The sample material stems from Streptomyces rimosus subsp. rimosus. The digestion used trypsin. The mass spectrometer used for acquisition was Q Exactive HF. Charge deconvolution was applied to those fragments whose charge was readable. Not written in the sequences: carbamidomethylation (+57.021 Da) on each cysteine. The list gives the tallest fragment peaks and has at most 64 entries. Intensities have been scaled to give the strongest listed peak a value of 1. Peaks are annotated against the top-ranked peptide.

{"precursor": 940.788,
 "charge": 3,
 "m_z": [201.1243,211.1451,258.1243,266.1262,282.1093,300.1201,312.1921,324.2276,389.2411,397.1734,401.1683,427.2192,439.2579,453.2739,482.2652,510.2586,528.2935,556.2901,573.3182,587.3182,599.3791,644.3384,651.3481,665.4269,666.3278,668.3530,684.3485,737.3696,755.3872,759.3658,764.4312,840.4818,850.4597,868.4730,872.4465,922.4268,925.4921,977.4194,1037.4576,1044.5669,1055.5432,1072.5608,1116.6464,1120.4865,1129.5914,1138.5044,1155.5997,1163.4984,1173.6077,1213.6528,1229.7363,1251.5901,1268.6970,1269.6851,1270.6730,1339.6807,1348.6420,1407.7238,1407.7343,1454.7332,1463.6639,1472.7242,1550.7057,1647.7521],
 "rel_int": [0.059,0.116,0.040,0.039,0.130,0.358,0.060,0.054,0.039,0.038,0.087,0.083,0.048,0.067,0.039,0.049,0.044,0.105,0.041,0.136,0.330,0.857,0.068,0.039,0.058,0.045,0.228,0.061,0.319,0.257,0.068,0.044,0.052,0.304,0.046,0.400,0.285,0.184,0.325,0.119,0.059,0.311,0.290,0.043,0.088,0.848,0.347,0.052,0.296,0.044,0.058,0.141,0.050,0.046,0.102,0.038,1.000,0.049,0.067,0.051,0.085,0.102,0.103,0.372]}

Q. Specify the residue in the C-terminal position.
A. R, arginine.

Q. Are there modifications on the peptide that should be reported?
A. Modifications to report: none.

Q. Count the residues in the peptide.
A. 26 residues.

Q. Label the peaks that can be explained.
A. y5 = 587.3182, y6 = 644.3384, y7 = 759.3658, y8 = 922.4268, y9 = 1037.4576, y10 = 1138.5044, y11 = 1251.5901, y12 = 1348.6420, y13 = 1463.6639, y14 = 1550.7057, y15 = 1647.7521, b2 = 201.1243, b5 = 556.2901, b6 = 684.3485, b7 = 755.3872, b8 = 868.4730, b9 = 925.4921, b10 = 1072.5608, b11 = 1173.6077, b12 = 1270.6730, b14 = 1472.7242, y10-H2O = 1120.4865, b7-H2O = 737.3696, b8-H2O = 850.4597, b10-NH3 = 1055.5432, b11-H2O = 1155.5997, b13-H2O = 1339.6807, a5 = 528.2935, a10 = 1044.5669, internal PI = 211.1451, internal HQ = 266.1262, internal PSD-H2O = 282.1093, internal PSD = 300.1201, internal PIT = 312.1921, internal PSDP = 397.1734, internal TPSD = 401.1683, internal DPIT = 427.2192, internal PSDPI = 510.2586

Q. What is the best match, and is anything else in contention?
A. SIAFHQALGFTPSDPITDYDGPSLDR
ID confidence: 0.99
Close rivals: none close

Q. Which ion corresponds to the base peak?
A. The ion observed at m/z 1348.6420 is y12. It represents the last 12 residues (PITDYDGPSLDR), charge 1+.